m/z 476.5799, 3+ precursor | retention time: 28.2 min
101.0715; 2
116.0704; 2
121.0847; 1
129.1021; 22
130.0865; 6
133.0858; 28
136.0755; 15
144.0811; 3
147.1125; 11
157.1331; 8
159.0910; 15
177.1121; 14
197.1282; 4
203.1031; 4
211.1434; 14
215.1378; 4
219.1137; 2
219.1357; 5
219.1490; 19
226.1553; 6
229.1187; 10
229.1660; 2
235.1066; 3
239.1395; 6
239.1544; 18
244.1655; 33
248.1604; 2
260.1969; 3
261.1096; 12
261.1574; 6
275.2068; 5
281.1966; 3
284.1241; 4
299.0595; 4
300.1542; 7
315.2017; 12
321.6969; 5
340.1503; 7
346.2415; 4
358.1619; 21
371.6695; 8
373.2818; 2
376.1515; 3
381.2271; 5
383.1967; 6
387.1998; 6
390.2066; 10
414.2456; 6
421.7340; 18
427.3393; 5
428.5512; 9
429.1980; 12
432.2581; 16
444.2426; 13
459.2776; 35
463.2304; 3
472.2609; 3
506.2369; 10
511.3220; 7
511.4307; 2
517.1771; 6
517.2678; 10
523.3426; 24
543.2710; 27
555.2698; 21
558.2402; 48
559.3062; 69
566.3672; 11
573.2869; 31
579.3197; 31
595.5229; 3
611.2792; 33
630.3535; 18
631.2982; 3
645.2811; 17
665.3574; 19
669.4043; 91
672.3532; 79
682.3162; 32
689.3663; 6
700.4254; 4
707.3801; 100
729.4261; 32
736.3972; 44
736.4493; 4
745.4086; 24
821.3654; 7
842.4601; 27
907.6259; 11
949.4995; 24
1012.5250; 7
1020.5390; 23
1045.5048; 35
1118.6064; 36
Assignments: 129.1021 y1-H2O+ | 130.0865 y1-NH3+ | 147.1125 y1+ | 226.1553 y2-H2O+ | 244.1655 y2+ | 300.1542 b3+ | 315.2017 y3+ | 429.1980 b4+ | 444.2426 y4+ | 558.2402 b5+ | 573.2869 y5+ | 672.3532 y6+
Putative IDs:
1. AEVEEVVVEEAPK (confident)
Mods: none | Elemental formula: C62H102N14O24 | Monoisotopic mass: 1426.7191 Da | Matched intensity: 19% | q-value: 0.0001 | Protein: Uncharacterized protein (CHLRE_02g081250v5, A0A2K3E0L8) | Residues: 429-441 | Protein's organism: Chlamydomonas reinhardtii | Measured neutral mass: 1426.718 Da | Order taken from the database: A1-V3

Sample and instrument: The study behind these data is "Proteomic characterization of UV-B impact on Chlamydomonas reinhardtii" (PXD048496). Species sampled: Chlamydomonas reinhardtii. Cleavage enzyme: trypsin. Measured on Q Exactive HF.